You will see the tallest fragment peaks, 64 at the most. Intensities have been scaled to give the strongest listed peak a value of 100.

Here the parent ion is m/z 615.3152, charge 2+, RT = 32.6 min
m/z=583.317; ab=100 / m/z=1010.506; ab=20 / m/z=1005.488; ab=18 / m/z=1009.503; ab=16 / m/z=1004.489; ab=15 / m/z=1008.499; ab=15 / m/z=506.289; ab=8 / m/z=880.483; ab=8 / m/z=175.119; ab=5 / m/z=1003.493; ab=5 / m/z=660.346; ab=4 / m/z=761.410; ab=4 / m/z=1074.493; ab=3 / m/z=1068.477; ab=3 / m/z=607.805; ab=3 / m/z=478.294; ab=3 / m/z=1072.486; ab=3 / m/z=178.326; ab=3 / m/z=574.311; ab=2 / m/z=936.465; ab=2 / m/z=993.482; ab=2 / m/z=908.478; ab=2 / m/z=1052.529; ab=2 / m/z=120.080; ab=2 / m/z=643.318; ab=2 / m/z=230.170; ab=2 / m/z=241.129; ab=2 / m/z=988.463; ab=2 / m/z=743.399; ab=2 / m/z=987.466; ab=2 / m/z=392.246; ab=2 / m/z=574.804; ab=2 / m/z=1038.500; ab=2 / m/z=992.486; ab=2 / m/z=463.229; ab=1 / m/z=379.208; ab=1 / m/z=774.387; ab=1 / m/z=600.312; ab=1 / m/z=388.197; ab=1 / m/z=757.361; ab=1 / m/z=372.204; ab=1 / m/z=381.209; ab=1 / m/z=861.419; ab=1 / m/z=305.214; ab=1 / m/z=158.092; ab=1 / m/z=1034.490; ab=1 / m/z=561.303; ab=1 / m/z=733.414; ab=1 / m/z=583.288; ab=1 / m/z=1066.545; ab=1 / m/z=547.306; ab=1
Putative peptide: (tmtpro)-SNPGTFM(ox)R (0.90)
PTMs: a TMTpro tag on the N-terminus and oxidation on M7
Formula: C46[13C]7H85N13[15N]2O16S
Bond coverage: 5 of 7
Peak assignments: Imm-F at 120.08 | y1-NH3 at 158.09 | y1 at 175.12 | intact tag at 305.21 | b1 at 392.25 | a2 at 478.29 | b2 at 506.29 | prec-CH4SO(2+) at 583.32 | y6-CH4SO at 660.35 | a5 at 733.41 | b5-H2O at 743.40 | b5 at 761.41 | y7-CH4SO at 774.39 | a6 at 880.48 | b6 at 908.48

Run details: Source species: Homo sapiens. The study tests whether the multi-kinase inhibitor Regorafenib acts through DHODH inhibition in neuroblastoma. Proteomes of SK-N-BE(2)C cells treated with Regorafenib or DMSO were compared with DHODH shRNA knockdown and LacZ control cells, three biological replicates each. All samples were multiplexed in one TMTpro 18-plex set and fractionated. Experimental condition: strain: SK-N-BE(2)C; material: cells; medium: DMEM with 10% fetal bovine serum; mixed conditions: Regorafenib vs DMSO vehicle, DHODH shRNA knockdown vs LacZ control; fraction: fraction 7. Digestion: trypsin. Fragment spectra were generated by HCD and measured on Orbitrap Fusion Lumos.